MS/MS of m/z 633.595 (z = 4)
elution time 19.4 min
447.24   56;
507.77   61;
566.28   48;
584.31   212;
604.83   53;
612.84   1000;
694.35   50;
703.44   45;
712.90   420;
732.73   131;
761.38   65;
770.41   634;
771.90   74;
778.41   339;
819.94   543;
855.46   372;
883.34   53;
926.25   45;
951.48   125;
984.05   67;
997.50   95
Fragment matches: 761.38 = y7, 507.77 = y9^2+ +PR, 612.84 = y11^2+ +PL, 712.90 = y13^2+ +SL, 770.41 = y14^2+ +D, 819.94 = y15^2+ +V, 855.46 = y16^2+ +A, 732.73 = y20^3+, 778.41 = y21^3+ +H, 694.35 = b6, 447.24 = b8^2+ +KA, 997.50 = y9-NH3
Peptide candidates:
  VVHTEQKAVDSLPLPRPSSSEVR [90%]
Formula: C109H183N33O36 | Matched intensity: 84% | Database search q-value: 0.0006 | Neutral mass: 2530.351 Da

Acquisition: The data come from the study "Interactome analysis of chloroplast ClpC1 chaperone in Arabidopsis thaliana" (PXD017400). The sample comes from Arabidopsis thaliana. Sample details: material: rosette leaf, StrepTactin affinity eluate. Digest: trypsin. The peptides were measured on Q Exactive.